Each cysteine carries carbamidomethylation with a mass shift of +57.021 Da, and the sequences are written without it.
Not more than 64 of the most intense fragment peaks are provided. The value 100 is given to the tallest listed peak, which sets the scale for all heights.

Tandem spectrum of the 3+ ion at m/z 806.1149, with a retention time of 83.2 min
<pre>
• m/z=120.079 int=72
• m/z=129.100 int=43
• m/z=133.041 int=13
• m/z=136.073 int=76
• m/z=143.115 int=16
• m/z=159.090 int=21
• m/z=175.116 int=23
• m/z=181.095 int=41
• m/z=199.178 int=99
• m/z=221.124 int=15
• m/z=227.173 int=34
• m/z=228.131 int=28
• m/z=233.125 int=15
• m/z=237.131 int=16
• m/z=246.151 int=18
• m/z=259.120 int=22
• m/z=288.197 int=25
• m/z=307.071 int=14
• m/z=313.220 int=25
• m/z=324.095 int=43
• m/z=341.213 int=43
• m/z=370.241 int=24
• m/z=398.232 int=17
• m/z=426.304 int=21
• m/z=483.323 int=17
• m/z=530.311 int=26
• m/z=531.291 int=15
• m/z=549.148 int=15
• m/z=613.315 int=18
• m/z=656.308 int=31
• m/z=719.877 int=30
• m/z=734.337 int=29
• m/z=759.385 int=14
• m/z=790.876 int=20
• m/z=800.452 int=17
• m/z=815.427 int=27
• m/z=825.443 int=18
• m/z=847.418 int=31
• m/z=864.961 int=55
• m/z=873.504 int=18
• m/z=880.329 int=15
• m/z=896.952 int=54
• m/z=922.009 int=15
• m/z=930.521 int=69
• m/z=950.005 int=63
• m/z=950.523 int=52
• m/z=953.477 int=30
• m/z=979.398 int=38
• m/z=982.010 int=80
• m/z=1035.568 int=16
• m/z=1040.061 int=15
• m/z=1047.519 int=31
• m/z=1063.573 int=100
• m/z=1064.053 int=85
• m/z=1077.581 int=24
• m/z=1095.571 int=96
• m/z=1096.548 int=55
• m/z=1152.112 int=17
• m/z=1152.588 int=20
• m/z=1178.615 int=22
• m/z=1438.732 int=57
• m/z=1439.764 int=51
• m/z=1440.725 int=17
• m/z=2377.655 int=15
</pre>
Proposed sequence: ILGGIGIVILSTSQGIM[Oxidation]TDREAR 0.90
Precursor error: +3.0 ppm; Intensity explained: 35%; Backbone bonds with an ion: 11 of 22; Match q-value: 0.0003; From protein: Small ribosomal subunit protein uS8c (rps8, P56801); Residues: 99-121; Order not fixed by the main ion series: G6-I7, S11-D19, R20-E21
Identified fragments: y21-CH4SO++ at 1063.57, a2 at 199.18, y21++ at 1095.57, y18++ at 982.01, y18-CH4SO++ at 950.01, y16++ at 896.95, b4 at 341.21, b2 at 227.17, y15++ at 847.42, y13++ at 734.34, internal LGG at 228.13, a4 at 313.22, y1 at 175.12, y14++ at 790.88, y2 at 246.15, y22++ at 1152.11, y4 at 531.29

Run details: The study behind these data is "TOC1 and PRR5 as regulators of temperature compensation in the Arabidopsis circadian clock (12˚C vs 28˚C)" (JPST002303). This one is from Arabidopsis thaliana. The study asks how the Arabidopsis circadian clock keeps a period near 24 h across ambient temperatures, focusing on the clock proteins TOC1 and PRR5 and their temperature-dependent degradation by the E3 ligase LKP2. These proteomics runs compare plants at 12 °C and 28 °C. The protein sample was treated with trypsin for digestion. Tandem mass spectra were obtained on Orbitrap Exploris 480 by means of HCD fragmentation.